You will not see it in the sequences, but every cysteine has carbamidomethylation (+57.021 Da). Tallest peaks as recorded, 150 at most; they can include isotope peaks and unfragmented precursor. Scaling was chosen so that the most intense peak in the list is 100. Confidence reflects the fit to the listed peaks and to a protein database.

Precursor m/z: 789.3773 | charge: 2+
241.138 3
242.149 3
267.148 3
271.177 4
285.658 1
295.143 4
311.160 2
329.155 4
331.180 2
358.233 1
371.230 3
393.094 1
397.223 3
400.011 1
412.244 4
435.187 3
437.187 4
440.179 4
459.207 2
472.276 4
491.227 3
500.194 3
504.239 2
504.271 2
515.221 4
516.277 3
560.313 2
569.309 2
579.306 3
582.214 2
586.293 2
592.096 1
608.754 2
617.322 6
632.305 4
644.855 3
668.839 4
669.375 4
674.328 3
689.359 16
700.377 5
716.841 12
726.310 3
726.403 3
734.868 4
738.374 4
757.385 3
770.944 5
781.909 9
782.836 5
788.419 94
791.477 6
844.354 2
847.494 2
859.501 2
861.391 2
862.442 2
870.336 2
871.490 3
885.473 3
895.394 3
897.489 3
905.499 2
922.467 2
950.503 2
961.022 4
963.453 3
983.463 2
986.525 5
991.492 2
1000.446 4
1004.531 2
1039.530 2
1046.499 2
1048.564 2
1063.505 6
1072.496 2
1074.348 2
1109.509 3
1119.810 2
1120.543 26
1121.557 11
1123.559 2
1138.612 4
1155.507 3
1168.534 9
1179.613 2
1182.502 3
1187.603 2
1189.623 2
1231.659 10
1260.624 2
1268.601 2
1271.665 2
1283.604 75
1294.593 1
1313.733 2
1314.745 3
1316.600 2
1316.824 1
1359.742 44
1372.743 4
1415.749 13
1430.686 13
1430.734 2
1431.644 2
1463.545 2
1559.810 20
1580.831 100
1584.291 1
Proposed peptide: FFYGCK[hydroxyisobutyryl]EYLHK, 90%
Mods: hydroxyisobutyrylation on K6
Elemental formula: C76H104N16O19S
Calculated monoisotopic mass: 1576.7384 Da
Intensity explained: 22%
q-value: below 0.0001
From protein: WD repeat-containing protein 7 (Wdr7, Q920I9)
Location: 332-342
Species: Mus musculus
Precursor neutral mass: 1576.740 Da
Order taken from the database: C5-K6, Y8-L9
Fragment assignments: a2 267.148, b2 295.143, b4 515.221, y4 560.313, y5 689.359, y6-H2O 885.473, y7-NH3 1046.499, y7 1063.505, y8 1120.543, y9 1283.604, b9 1294.593, y10 1430.686, b10 1431.644

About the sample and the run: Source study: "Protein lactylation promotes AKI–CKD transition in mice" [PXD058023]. The sample originates from Mus musculus. Experimental condition: material: kidney. The digest was prepared with trypsin. For these measurements the instrument was timsTOF Pro. Note that fragments of known charge are reported as if singly charged.